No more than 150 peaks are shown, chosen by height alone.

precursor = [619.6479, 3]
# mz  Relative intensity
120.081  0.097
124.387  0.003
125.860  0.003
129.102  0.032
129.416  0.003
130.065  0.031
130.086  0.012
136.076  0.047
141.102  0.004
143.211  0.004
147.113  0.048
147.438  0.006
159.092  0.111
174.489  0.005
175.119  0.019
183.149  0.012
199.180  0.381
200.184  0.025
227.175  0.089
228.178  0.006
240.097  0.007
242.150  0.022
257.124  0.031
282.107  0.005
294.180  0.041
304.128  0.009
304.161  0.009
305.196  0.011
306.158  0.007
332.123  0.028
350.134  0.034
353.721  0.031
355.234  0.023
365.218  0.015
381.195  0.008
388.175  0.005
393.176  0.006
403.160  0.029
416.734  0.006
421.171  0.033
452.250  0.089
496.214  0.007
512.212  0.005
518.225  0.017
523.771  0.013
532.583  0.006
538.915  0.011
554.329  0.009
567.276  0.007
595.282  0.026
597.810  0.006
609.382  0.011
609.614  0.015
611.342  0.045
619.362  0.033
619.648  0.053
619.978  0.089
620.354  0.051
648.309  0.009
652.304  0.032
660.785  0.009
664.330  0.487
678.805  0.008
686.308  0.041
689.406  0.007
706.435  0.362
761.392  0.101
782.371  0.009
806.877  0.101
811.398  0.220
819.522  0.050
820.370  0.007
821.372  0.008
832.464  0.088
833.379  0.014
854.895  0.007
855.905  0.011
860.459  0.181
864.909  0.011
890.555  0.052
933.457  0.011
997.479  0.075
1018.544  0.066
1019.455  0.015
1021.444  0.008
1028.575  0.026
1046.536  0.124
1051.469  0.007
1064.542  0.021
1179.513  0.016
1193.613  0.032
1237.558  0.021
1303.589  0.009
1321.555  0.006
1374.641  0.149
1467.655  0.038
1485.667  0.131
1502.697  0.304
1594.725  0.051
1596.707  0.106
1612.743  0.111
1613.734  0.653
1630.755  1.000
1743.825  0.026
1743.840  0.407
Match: no confident match
Measured neutral mass: 1855.922 Da

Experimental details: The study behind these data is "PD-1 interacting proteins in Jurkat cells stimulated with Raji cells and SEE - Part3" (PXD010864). Sampled organism(s): Homo sapiens. Sample details: strain: Jurkat T cells with Raji B cells; material: cell lysate; extract: Strep-Tactin affinity purification of PD-1 complexes. The digesting enzyme was trypsin. Acquisition was done on Orbitrap Fusion Lumos. These are deconvoluted peaks, so an ion of higher charge, the precursor included, can appear at its 1+ m/z.